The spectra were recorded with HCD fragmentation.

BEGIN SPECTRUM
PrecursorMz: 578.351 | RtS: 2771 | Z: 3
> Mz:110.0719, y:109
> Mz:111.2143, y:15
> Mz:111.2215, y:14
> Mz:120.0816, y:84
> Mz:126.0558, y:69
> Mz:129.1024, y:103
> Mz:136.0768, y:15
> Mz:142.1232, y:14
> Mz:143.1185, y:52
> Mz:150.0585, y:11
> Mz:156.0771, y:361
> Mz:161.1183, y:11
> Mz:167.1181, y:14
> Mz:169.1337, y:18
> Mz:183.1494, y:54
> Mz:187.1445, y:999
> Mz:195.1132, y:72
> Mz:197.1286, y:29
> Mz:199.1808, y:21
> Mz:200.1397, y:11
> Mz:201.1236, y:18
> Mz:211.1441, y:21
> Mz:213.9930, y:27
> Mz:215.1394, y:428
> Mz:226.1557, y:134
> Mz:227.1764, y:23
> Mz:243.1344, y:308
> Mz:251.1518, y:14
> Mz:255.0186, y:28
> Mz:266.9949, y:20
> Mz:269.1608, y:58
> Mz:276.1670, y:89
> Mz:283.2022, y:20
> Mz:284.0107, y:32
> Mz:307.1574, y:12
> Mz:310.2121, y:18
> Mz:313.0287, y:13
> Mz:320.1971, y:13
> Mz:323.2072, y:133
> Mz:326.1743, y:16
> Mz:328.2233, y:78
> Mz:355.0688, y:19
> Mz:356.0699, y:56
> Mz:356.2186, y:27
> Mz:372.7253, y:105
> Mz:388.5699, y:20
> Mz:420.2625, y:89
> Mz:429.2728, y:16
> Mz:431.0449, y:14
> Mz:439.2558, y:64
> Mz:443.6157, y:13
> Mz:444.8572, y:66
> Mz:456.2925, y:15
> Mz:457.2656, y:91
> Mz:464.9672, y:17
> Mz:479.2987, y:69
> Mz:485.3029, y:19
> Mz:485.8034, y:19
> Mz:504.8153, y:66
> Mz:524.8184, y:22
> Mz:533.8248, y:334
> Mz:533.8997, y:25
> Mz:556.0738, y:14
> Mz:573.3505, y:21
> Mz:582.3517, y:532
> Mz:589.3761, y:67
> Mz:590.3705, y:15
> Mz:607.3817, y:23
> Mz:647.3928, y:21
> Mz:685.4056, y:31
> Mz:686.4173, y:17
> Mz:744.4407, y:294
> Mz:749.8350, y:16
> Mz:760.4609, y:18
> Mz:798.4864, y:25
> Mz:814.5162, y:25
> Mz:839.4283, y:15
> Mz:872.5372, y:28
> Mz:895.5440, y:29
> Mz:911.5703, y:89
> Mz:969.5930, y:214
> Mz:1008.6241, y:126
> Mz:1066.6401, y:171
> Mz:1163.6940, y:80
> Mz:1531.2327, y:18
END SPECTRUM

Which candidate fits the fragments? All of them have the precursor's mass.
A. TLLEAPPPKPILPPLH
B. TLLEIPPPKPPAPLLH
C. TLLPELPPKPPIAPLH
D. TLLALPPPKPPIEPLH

B. The b and y ions that match come to 5 for A, 16 for B, 13 for C and 4 for D.

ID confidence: near certain
Labelled peaks:
- 156.0771: y1
- 269.1608: y2
- 479.2987: y4
- 647.3928: y6
- 744.4407: y7
- 372.7253: y7++
- 872.5372: y8
- 969.5930: y9
- 485.3029: y9++
- 1066.6401: y10
- 533.8248: y10++
- 1163.6940: y11
- 582.3517: y11++
- 215.1394: b2
- 328.2233: b3
- 457.2656: b4
- 251.1518: y2-H2O
- 197.1286: b2-H2O
- 310.2121: b3-H2O
- 439.2558: b4-H2O
- 187.1445: a2
- 429.2728: a4
- 167.1181: PP-CO internal
- 183.1494: IP-CO internal
- 195.1132: PP internal
- 199.1808: LL-CO internal
- 211.1441: IP internal
- 226.1557: PK internal
- 227.1764: LL internal
- 243.1344: LE internal
- 323.2072: PPK internal
- 356.2186: LLE internal
- 420.2625: PPPK internal
- 589.3761: PPAPLL internal
- 110.0719: imm. H
- 485.8034: y9++ isotope